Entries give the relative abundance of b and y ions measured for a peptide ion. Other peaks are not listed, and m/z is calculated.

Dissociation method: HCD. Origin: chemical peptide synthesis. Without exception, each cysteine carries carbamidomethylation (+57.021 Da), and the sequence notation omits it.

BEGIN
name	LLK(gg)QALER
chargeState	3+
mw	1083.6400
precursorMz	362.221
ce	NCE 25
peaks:
picco 175.119: 3000 <y1>
picco 209.126: 600 <y3²⁺>
picco 227.175: 2400 <b2>
picco 235.160: 600 <b3²⁺>
picco 244.645: 400 <y4²⁺>
picco 304.162: 7202 <y2>
picco 417.246: 9102 <y3>
picco 429.743: 3101 <y6²⁺>
picco 469.313: 1400 <b3>
picco 486.285: 1801 <y7²⁺>
picco 488.283: 10000 <y4>
picco 597.372: 400 <b4>
picco 616.341: 5898 <y5>
picco 668.409: 700 <b5>
END

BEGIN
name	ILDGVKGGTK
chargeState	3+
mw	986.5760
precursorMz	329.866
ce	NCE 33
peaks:
picco 147.113: 4900 <y1>
picco 227.175: 400 <b2>
picco 245.653: 600 <y5²⁺>
picco 248.160: 1000 <y2>
picco 295.187: 500 <y6²⁺>
picco 305.182: 1300 <y3>
picco 323.698: 2700 <y7²⁺>
picco 342.208: 300 <b7²⁺>
picco 362.203: 10000 <y4>
picco 381.211: 2800 <y8²⁺>
picco 437.753: 600 <y9²⁺>
picco 490.298: 7798 <y5>
picco 589.367: 1100 <y6>
picco 646.388: 4900 <y7>
picco 761.415: 5200 <y8>
END

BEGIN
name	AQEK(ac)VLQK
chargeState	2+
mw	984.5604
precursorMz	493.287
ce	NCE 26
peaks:
picco 147.113: 1801 <y1>
picco 200.103: 7300 <b2>
picco 275.171: 1300 <y2>
picco 329.146: 900 <b3>
picco 388.255: 2100 <y3>
picco 393.740: 300 <y6²⁺>
picco 457.769: 1801 <y7²⁺>
picco 487.324: 1600 <y4>
picco 499.251: 800 <b4>
picco 598.320: 700 <b5>
picco 657.429: 2700 <y5>
picco 711.404: 400 <b6>
picco 786.472: 10000 <y6>
picco 839.462: 300 <b7>
END